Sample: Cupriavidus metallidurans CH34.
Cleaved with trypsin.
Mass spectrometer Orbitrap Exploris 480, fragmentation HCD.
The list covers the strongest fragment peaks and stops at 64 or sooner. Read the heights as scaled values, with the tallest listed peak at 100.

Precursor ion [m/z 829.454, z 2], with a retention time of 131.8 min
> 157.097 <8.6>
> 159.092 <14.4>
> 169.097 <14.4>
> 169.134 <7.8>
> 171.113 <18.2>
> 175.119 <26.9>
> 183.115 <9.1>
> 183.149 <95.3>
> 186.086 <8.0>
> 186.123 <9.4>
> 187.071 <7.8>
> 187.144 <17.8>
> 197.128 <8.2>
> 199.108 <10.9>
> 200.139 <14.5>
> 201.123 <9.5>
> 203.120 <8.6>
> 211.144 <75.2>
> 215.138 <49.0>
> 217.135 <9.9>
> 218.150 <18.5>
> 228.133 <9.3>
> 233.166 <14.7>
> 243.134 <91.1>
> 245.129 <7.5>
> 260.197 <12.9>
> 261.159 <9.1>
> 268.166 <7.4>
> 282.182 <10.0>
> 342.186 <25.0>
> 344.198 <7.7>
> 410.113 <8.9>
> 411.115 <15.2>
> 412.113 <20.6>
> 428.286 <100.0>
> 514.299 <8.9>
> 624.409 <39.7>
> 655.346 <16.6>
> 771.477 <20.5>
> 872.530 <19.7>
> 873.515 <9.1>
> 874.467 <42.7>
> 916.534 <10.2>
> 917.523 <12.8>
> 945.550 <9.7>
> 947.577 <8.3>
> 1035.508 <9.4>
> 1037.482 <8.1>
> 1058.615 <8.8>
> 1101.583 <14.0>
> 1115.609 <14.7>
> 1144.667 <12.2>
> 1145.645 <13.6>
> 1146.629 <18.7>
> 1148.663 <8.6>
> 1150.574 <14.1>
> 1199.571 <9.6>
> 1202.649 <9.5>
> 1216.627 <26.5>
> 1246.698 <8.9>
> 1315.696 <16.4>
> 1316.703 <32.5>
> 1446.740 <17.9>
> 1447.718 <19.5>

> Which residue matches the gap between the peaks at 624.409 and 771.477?
It works out to 147.068, which fits phenylalanine (F) (residue mass 147.068).

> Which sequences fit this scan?
IEVGGSGWTFPVPLAK - 99%

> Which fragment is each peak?
159.09,immonium W
200.14,y2-H2O+
201.12,y2-NH3+
215.14,a2+
218.15,y2+
243.13,b2+
282.18,int. PLA
344.20,int. FPV
428.29,y4+
624.41,y6+
771.48,y7+
872.53,y8+
1058.62,y9+
1115.61,y10+
1202.65,y11+
1316.70,y13+